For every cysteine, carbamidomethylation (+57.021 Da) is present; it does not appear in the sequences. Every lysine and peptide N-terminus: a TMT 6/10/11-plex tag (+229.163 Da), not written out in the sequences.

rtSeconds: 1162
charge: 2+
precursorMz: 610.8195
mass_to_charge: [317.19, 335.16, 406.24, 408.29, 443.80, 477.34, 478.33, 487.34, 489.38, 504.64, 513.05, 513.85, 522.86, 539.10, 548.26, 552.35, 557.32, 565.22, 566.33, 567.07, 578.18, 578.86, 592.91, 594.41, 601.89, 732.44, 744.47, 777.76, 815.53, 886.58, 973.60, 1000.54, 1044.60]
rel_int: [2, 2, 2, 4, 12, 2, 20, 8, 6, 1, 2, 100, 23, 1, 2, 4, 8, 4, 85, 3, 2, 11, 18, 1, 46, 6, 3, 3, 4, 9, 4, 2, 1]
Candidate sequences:
1. STAPSAAASASA | 0.99
Formula: C47[13C]4H86N13[15N]O20 | Explained intensity: 21% | Bonds covered: 6 of 11 | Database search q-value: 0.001 | Source protein: Transcription intermediary factor 1-beta (TRIM28, Q13263) | Residues: 33-44
Annotation: 406.24 (y5) | 489.38 (b3) | 601.89 (precursor-H2O^2+) | 732.44 (y9) | 744.47 (b6) | 815.53 (b7) | 886.58 (b8) | 973.60 (b9) | 1044.60 (b10)

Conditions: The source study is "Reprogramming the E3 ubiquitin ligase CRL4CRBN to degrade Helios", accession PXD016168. The sample was obtained from Homo sapiens. Peptides were generated by digestion with trypsin. Run on Orbitrap Fusion Lumos, fragmented with CID. The fragment scans are low resolution (about ±0.5 m/z).